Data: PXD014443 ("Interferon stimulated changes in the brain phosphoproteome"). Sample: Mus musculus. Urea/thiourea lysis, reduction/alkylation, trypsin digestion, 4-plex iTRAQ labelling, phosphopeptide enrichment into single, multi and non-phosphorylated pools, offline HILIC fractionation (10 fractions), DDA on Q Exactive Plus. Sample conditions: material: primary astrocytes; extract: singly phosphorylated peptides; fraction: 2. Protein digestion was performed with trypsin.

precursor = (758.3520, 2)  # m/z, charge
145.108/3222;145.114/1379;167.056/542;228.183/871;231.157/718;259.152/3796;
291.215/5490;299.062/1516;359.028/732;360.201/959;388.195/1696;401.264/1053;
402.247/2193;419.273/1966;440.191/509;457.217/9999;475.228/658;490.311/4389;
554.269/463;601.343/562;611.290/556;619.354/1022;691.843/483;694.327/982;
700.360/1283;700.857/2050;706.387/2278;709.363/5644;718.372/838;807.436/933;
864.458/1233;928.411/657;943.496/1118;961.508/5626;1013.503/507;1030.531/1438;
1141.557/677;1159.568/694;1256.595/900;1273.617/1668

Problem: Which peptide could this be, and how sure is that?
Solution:
1. (itraq4)-NES(ph)PGTSEAQK(itraq4), probability 99%

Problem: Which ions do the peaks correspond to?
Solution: {"y1+": 291.22, "y2+": 419.27, "y3+": 490.31, "y4+": 619.35, "y5+": 706.39, "y6+": 807.44, "y7+": 864.46, "y8+": 961.51, "b1+": 259.15, "b2+": 388.20, "y2-H2O+": 401.26, "y2-NH3+": 402.25, "y4-H2O+": 601.34, "y8-H2O+": 943.50, "y9-H3PO4+": 1030.53, "y10-H3PO4+": 1159.57, "b3-H3PO4+": 457.22, "b4-H3PO4+": 554.27, "b5-H3PO4+": 611.29, "b8-H3PO4+": 928.41, "a1+": 231.16, "a2+": 360.20, "p-H3PO4++": 709.36, "cleaved tag": 145.11}

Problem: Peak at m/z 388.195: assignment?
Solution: The peak at m/z 388.195 belongs to b2+, i.e. the first 2 residues (NE), charge 1+.

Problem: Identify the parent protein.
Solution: 5'-3' exoribonuclease 1 (Xrn1, P97789), residues 1326 to 1336.

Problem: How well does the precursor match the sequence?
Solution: The calculated m/z comes out at 758.3502, for an error of +2.4 ppm.

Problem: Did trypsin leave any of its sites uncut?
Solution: None present.